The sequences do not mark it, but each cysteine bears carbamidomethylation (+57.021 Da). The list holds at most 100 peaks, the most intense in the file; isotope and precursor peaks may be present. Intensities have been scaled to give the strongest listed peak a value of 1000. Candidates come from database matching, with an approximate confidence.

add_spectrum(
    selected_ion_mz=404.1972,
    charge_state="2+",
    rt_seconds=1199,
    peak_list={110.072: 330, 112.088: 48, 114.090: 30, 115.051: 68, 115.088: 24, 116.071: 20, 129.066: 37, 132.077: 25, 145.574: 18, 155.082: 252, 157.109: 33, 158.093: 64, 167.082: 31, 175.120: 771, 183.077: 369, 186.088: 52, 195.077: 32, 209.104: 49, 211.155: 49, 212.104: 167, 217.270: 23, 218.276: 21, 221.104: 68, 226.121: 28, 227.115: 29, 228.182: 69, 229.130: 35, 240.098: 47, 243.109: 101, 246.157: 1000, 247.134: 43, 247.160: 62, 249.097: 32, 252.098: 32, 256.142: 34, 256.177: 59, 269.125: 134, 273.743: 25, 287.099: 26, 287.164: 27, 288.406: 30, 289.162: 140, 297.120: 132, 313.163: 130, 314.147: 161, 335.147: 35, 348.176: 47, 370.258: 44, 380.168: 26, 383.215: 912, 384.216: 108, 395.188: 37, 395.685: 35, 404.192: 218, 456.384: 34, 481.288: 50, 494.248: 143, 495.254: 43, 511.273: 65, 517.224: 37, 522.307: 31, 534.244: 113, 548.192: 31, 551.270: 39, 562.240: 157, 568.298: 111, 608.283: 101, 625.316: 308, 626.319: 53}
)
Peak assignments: y1 at 175.120, y2 at 246.157, y3 at 383.215, y4 at 511.273, y4++ at 256.142, y5 at 568.298, y6 at 625.316, y6++ at 313.163, b2 at 183.077, b3 at 240.098, b4 at 297.120, b6 at 562.240, y1-H2O at 157.109, y1-NH3 at 158.093, y2-NH3 at 229.130, y4-NH3 at 494.248, y5-NH3 at 551.270, a2 at 155.082, a3 at 212.104, a4 at 269.125, a6 at 534.244, precursor-H2O++ at 395.188, internal-GG at 115.051, internal-AG at 129.066, internal-GQ at 186.088, internal-HA at 209.104, internal-GGQ at 243.109, internal-AGGQ at 314.147, internal-GGQH at 380.168, imm. H at 110.072, imm. R-NH3 at 112.088, y2 isotope at 247.160, y3 isotope at 384.216, y4-NH3 isotope at 495.254, y6 isotope at 626.319
Rank 1: (pyro)-QAGGQHAR (99%)
Monoisotopic mass: 806.3783 Da | Precursor error: +1.9 ppm | Share of listed intensity explained: 80% | Bonds covered: 6 of 7 | Species: Homo sapiens | Precursor neutral mass: 806.380 Da

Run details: Species sampled: Homo sapiens. Fragmentation mode: HCD.